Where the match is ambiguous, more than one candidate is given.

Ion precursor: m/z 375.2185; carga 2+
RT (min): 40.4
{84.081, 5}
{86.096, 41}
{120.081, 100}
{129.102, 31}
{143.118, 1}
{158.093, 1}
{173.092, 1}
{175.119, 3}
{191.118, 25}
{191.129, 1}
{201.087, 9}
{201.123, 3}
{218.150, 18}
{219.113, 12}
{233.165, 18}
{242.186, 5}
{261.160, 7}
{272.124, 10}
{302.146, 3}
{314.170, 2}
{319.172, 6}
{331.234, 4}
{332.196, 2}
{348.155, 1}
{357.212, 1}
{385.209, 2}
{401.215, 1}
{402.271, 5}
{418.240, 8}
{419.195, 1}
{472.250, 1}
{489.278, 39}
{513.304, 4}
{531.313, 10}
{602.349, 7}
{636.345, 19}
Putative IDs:
* IFAVGSR: 99%
Chemical formula: C34H56N10O9; Precursor mass error: -1.0 ppm; Explained intensity: 70%
Fragment ions: y1 = 175.12 | y3 = 319.17 | y4 = 418.24 | y5 = 489.28 | y6 = 636.35 | b2 = 261.16 | b3 = 332.20 | y1-NH3 = 158.09 | y3-NH3 = 302.15 | y4-NH3 = 401.22 | y5-NH3 = 472.25 | a2 = 233.17 | FA-CO internal = 191.12 | FA internal = 219.11 | immonium L/I = 86.10 | immonium F = 120.08

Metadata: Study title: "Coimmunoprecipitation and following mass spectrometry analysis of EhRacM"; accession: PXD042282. Organism of origin: Entamoeba histolytica HM-1:IMSS. DSP crosslinking, anti-HA agarose immunoprecipitation, HA-peptide elution; SP3 cleanup, reduction/alkylation, on-bead trypsin digestion; nanoLC C18 reverse-phase, Orbitrap Fusion Lumos DDA with HCD; Mascot/Scaffold search. The proteins underwent trypsin digestion. For these measurements the instrument was Orbitrap Fusion Lumos.